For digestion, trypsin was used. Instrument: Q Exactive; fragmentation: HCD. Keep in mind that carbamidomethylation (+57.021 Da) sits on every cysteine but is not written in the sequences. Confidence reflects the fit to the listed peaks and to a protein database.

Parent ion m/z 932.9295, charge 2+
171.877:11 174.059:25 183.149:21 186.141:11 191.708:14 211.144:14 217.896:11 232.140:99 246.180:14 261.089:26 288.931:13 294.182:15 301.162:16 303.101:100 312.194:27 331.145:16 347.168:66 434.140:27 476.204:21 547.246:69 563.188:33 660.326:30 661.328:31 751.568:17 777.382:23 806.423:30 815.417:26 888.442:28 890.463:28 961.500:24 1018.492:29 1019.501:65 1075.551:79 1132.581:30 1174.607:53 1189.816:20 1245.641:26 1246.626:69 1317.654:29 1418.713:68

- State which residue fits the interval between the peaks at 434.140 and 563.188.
  The gap is 129.048, which matches glutamate (E), residue mass 129.043.

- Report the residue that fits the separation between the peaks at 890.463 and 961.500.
  For a gap of 71.037, the match is alanine (A), with residue mass 71.037.

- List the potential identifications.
  [+42.0106]-MEMEQVNALCEELVK
Confidence in the match: 99%

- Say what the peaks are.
  303.101: b2, 1075.551: y9, 1174.607: y10, 563.188: b4, 890.463: y7, 434.140: b3, 174.059: b1, 961.500: y8, 777.382: y6, 246.180: y2

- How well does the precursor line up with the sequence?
  Calc. m/z 932.9281, error +1.5 ppm.

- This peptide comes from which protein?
  Exportin-5 (Xpo5, Q924C1), residues 1 to 15.